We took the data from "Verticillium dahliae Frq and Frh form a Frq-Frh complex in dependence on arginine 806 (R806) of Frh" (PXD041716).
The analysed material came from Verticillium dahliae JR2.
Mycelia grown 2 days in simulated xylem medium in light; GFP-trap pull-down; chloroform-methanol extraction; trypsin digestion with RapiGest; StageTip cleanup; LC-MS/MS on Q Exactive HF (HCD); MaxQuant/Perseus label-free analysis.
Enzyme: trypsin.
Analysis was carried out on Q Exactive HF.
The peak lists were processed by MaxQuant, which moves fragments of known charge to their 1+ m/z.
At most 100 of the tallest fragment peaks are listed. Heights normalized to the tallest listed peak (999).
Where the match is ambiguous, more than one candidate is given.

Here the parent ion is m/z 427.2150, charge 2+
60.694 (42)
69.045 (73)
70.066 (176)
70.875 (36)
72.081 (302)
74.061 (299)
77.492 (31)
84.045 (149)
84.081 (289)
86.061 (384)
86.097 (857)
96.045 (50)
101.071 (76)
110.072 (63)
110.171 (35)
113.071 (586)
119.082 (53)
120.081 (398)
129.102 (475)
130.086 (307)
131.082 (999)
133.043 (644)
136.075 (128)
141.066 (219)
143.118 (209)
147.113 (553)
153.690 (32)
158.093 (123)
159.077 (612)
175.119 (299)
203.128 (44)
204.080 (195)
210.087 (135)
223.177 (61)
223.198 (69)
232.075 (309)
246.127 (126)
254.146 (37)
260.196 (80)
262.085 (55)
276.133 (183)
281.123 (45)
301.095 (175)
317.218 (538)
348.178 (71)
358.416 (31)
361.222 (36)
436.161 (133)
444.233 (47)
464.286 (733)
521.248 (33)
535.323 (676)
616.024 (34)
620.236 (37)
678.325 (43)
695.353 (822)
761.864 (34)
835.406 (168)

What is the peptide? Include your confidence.
1) GTC[Carbamidomethyl]AFGLK (0.99)

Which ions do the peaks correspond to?
74.061: immonium T
84.081: immonium K-NH3
86.097: immonium L/I
120.081: immonium F
129.102: y1-H2O
130.086: y1-NH3
131.082: a2
133.043: immonium C(cam)
141.066: b2-H2O
147.113: y1
159.077: b2
204.080: int(C[Carbamidomethyl]A-CO)
232.075: int(C[Carbamidomethyl]A)
260.196: y2
262.085: int(TC[Carbamidomethyl])
276.133: int(AFG)
301.095: b3-H2O
317.218: y3
348.178: y6^2+
436.161: int(C[Carbamidomethyl]AFG)
464.286: y4
535.323: y5
678.325: y6-NH3
695.353: y6